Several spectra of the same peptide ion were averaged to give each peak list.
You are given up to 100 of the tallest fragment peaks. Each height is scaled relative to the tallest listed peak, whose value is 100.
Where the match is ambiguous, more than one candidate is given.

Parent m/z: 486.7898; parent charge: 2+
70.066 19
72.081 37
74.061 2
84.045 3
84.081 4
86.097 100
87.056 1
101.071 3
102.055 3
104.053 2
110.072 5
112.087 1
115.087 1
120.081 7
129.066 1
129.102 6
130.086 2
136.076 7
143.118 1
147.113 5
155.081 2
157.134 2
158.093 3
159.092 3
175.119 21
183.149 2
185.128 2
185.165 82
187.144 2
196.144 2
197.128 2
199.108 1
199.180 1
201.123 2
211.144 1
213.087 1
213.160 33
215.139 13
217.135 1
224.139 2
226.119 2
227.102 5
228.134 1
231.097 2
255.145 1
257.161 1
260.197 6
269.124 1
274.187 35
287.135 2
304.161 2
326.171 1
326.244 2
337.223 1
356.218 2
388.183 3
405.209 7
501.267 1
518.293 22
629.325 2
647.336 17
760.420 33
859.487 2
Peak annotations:
175.119 y1 +R
304.161 y2 +E
405.209 y3 +T
518.293 y4 +I
647.336 y5 +E
760.420 y6 +L
859.487 y7 +V
213.160 b2 +IV
326.244 b3 +L
158.093 y1-NH3
287.135 y2-NH3
388.183 y3-NH3
501.267 y4-NH3
629.325 y5-H2O
185.165 a2
187.144 internal-IT-CO
197.128 internal-IT-H2O
213.087 internal-TE-H2O
215.139 internal-IT
231.097 internal-TE
356.218 internal-LEI
72.081 V immonium
74.061 T immonium
84.045 E-H2O immonium
86.097 L/I immonium
102.055 E immonium
112.087 R-NH3 immonium
Ranking: {"IVLEITER": "60%", "LVLELTER": "40%"}

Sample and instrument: Organism: Escherichia coli. Fragmentation used: HCD.